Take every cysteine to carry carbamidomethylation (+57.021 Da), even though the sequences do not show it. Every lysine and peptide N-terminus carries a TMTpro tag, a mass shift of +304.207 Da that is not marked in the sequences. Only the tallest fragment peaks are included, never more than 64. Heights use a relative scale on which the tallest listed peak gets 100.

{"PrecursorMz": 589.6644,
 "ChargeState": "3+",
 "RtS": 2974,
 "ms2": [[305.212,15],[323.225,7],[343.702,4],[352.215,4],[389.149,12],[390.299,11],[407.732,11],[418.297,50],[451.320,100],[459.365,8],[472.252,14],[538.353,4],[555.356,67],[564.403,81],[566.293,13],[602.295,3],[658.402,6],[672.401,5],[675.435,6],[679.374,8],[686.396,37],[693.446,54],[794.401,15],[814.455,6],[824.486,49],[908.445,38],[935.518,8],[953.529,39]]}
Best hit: IHMQEMELK (prob. 0.99)
Molecular formula: C65[13C]14H133N15[15N]4O21S2; Monoisotopic mass: 1765.9716 Da; Error: -0.1 ppm; Matched intensity: 85%; Bonds covered: 8 of 8; Protein: RalBP1-associated Eps domain-containing protein 1 (REPS1, Q96D71); Protein's organism: Homo sapiens
Identified fragments: y1 451.320, y2 564.403, y3 693.446, y4 824.486, y5 953.529, b1 418.297, b2 555.356, b3 686.396, b3(2+) 343.702, b4 814.455, b4(2+) 407.732, b5(2+) 472.252, b7(2+) 602.295, y3-H2O 675.435, y5-H2O 935.518, a1 390.299, a3 658.402, int(MQE) 389.149, whole tag 305.212

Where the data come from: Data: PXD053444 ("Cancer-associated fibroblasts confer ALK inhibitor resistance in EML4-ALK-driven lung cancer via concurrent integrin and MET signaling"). The sample is from Homo sapiens. The enzyme used for digestion was trypsin. The mass spectrometer was Q Exactive.